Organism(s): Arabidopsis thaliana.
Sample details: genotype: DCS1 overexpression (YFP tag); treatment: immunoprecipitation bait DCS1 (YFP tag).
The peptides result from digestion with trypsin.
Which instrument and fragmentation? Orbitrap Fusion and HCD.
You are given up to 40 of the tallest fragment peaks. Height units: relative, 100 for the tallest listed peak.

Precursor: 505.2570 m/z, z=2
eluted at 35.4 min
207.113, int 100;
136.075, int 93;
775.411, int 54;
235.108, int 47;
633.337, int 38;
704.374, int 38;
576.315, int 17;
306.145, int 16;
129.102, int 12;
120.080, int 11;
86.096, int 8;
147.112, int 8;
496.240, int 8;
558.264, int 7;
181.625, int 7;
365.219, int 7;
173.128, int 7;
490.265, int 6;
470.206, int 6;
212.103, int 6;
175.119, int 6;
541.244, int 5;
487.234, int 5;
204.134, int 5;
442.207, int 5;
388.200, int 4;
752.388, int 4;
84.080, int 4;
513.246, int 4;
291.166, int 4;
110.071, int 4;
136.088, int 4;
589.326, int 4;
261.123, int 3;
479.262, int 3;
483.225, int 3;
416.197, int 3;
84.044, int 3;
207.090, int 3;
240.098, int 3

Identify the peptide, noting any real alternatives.
- AYAAGPNFAK | very high

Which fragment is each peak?
147.112 [y1] | 365.219 [y3] | 479.262 [y4] | 576.315 [y5] | 633.337 [y6] | 704.374 [y7] | 775.411 [y8] | 235.108 [b2] | 306.145 [b3] | 129.102 [y1-H2O] | 416.197 [b5-H2O] | 513.246 [b6-H2O] | 207.113 [a2] | 212.103 [internal PN] | 84.080 [immonium K-NH3] | 120.080 [immonium F] | 136.075 [immonium Y]